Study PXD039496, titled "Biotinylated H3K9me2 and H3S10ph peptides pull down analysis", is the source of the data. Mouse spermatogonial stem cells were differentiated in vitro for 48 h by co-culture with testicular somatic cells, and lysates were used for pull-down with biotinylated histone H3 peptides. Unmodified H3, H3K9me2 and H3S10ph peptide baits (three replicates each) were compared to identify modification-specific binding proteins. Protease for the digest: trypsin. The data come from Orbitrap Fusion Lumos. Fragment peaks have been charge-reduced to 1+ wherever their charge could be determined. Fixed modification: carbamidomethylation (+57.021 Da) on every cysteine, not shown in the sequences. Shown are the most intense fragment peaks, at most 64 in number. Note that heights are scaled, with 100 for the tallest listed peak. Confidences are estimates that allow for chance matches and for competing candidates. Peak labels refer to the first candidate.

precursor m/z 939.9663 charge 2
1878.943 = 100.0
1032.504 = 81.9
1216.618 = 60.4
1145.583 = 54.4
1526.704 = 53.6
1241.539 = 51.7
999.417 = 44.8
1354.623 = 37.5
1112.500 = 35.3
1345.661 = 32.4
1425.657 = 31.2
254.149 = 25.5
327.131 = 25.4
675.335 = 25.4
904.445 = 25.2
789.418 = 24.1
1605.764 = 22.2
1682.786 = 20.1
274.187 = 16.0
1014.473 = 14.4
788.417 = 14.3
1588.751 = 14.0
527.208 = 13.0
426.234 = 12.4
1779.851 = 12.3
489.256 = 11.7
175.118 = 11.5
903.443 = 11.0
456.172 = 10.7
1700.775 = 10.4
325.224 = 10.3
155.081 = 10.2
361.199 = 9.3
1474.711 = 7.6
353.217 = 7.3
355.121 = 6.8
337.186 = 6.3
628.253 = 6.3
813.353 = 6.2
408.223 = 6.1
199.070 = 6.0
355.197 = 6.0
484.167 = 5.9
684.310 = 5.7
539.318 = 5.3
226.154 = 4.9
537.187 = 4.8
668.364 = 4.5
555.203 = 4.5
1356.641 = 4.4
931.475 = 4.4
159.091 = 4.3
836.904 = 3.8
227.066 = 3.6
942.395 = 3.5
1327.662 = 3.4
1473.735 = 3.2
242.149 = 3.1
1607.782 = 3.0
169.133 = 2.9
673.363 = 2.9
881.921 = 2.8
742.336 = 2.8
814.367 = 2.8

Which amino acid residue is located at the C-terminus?
Arginine (R)

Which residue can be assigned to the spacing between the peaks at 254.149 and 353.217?
The gap equals 99.068 and corresponds to valine (V), which has a residue mass of 99.068.

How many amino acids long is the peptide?
Peptide length = 17 residues.

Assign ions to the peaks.
175.118 is y1, 684.310 is y5, 813.353 is y6, 942.395 is y7, 999.417 is y8, 1112.500 is y9, 1241.539 is y10, 1354.623 is y11, 1425.657 is y12, 1526.704 is y13, 1682.786 is y15, 1779.851 is y16, 254.149 is b3, 353.217 is b4, 881.921 is y16-17^2+, 169.133 is a2, 226.154 is a3, 325.224 is a4, 355.197 is internal PGVT, 426.234 is internal PGVTA, 539.318 is internal PGVTAI

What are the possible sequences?
VPGVTAIELGEETCTFR
How sure: very strong, 99%

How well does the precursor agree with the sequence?
The m/z should be 939.9669 in theory, so the error is -0.7 ppm.

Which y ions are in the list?
y1, y5, y6, y7, y8, y9, y10, y11, y12, y13, y15 and y16.